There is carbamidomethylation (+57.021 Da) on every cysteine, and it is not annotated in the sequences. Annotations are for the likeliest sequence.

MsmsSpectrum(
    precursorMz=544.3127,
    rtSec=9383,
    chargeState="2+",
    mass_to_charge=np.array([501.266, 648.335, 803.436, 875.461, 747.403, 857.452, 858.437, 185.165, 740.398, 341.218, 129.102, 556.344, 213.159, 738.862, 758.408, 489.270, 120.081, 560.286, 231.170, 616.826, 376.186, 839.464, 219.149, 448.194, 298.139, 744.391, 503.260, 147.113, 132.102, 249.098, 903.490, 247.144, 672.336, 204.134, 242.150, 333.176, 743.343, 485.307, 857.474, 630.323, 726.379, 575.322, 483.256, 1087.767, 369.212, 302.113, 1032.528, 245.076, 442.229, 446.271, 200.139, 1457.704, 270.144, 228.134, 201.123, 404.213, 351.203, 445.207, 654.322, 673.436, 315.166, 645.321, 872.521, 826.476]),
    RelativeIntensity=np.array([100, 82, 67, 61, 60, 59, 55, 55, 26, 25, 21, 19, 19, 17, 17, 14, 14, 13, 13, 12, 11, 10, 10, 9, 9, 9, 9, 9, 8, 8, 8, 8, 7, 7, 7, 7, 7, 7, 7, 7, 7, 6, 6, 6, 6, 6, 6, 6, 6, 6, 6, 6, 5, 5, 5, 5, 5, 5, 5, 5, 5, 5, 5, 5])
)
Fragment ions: 147.113 (y1 +K), 204.134 (y2 +G), 333.176 (y3 +E), 404.213 (y4 +A), 501.266 (y5 +P), 648.335 (y6 +F), 747.403 (y7 +V), 875.461 (y8 +Q), 213.159 (b2 +VI), 341.218 (b3 +Q), 129.102 (y1-H2O), 315.166 (y3-H2O), 483.256 (y5-H2O), 630.323 (y6-H2O), 857.452 (y8-H2O), 858.437 (y8-NH3), 185.165 (a2), 200.139 (QV-CO internal), 219.149 (VF-CO internal), 228.134 (QV internal), 242.150 (IQ internal), 247.144 (VF internal), 298.139 (PAE internal), 445.207 (FPAE internal), 120.081 (imm(F))
Peptide: VIQVFPAEGK, confident, 99%
Mods: none
Chemical formula: C51H82N12O14
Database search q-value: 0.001
From protein: Large ribosomal subunit protein uL24 (rplX, A0A0V8RY30)
Observed mass: 1086.611 Da
Order not shown by the fragments: V1-I2

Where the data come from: Source organism: Schaalia odontolytica. Recorded for this sample: material: cell wall; medium: brain heart infusion (BHI) broth; time: 24 h growth; extract: mutanolysin-released cell wall proteins. Proteolytic enzyme: trypsin. Mass spectrometer: Orbitrap Fusion.